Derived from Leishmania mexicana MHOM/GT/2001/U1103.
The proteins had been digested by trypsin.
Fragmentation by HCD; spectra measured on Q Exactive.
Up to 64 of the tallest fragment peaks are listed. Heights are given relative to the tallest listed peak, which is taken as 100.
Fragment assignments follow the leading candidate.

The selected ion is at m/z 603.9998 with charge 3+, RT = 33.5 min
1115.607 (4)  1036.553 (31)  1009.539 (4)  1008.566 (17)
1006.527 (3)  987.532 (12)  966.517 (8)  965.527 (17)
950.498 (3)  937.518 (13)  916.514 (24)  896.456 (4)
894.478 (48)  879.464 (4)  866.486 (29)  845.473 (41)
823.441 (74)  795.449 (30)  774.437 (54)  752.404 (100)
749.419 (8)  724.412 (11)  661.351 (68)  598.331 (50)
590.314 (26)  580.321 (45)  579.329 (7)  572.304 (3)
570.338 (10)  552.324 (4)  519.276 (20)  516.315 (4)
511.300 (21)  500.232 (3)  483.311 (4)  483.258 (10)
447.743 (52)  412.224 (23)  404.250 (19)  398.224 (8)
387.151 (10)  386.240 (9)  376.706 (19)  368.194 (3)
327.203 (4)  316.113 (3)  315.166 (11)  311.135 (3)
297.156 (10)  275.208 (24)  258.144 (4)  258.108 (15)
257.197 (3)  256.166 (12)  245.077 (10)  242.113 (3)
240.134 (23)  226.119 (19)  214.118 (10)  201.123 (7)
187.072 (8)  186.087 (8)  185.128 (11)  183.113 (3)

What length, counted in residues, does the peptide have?
A total of 19 residues.

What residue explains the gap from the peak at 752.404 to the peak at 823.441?
The difference is 71.037, which corresponds to alanine (A), residue mass 71.037.

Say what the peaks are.
b8 752.404, b9 823.441, y6 661.351, y7 774.437, b10^2 447.743, b6 598.331, b10 894.478, b6-H2O 580.321, y8 845.473, b12 1036.553, a9 795.449, a10 866.486, y5 590.314, y2 275.208, y9 916.514, int(EK-H2O) 240.134, b9^2 412.224, b5 511.300, y4 519.276, int(PGA) 226.119, b8^2 376.706, y3 404.250, int(AAD) 258.108, int(AAL) 256.166, int(AL) 185.128, a8 724.412, int(AADE) 387.151, a6 570.338, int(PGAA) 297.156, b11^2 483.258, int(AAA) 214.118, int(DE) 245.077, y3-H2O 386.240, int(AD) 187.072, int(LS) 201.123, int(AAAL) 327.203, int(EK) 258.144, y12 1115.607, y5-H2O 572.304, int(LS-H2O) 183.113, int(ADE) 316.113, y2-H2O 257.197, b8-NH3^2 368.194, int(PSG) 242.113

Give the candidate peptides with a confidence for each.
1) RPSGLSPGAAAALAADEKK | firm, 99%